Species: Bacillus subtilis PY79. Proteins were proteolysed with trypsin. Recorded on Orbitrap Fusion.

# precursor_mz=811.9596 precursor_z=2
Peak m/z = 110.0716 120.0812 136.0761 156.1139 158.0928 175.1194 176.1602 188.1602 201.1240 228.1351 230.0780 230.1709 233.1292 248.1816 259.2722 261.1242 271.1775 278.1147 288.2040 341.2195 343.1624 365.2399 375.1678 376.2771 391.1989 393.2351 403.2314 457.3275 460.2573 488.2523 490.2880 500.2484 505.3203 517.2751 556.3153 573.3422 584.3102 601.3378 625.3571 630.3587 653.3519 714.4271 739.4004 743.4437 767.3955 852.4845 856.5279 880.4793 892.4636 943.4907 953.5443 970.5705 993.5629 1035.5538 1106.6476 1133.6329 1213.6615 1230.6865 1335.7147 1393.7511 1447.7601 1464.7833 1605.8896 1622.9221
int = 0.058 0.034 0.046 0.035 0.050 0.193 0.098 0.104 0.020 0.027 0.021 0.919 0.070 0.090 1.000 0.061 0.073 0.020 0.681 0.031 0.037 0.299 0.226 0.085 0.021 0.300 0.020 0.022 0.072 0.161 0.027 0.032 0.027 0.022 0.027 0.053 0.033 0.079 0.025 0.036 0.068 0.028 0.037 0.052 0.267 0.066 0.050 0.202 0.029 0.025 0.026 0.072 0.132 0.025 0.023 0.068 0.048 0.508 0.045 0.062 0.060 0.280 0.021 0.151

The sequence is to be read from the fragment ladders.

The precursor at m/z 811.9596, charge 2+, has a neutral mass of 1621.905 Da.

y fragments, read from the C-terminus, starting with one water and one proton (19.018):
y1 175.1194: +156.1016 = R
y2 288.2040: +113.0846 = L/I
y3 403.2314: +115.0274 = D
y4 517.2751: +114.0437 = N
y5 630.3587: +113.0836 = L/I
y6 743.4437: +113.0850 = L/I
y7 856.5279: +113.0842 = L/I
y8 970.5705: +114.0426 = N
y9 1133.6329: +163.0624 = Y
y10 1230.6865: +97.0536 = P
From: last y ion; to: whole peptide (MH+); difference: 392.23 = Y with the terminal +229.16

b ions, from the N-terminus, starting at a proton (1.007):
b1 393.2351: +392.2278 = Y with the terminal +229.16
b2 490.2880: +97.0529 = P
b3 653.3519: +163.0639 = Y
b4 767.3955: +114.0436 = N
b5 880.4793: +113.0838 = L/I
b6 993.5629: +113.0836 = L/I
b7 1106.6476: +113.0847 = L/I
b9 1335.7147: +229.0671 = a gap consistent with D + N
Delta mass, final b ion to full peptide (MH+ minus water): 269.19 = a gap consistent with L/I + R

The peptide comes out as [TMT6plex]-YPYNLLINDLR, calculated mass 1621.903 Da. The mass differences alone cannot distinguish L from I.

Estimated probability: 99%
Annotation: 136.08 imm(Y), 158.09 y1-NH3, 175.12 y1, 228.14 int NL, 230.08 int ND, 230.17 tag ion, 233.13 int PY-CO, 261.12 int PY, 271.18 y2-NH3, 278.11 int YN, 288.20 y2, 341.22 int NLL, 343.16 int IND, 365.24 a1, 375.17 int PYN, 391.20 int YNL, 393.24 b1, 403.23 y3, 488.25 int PYNL, 490.29 b2, 500.25 y4-NH3, 517.28 y4, 601.34 int PYNLL, 625.36 a3, 630.36 y5, 653.35 b3, 739.40 a4, 743.44 y6, 767.40 b4, 852.48 a5, 856.53 y7, 880.48 b5, 953.54 y8-NH3, 970.57 y8, 993.56 b6, 1106.65 b7, 1133.63 y9, 1213.66 y10-NH3, 1230.69 y10, 1335.71 b9, 1622.92 prec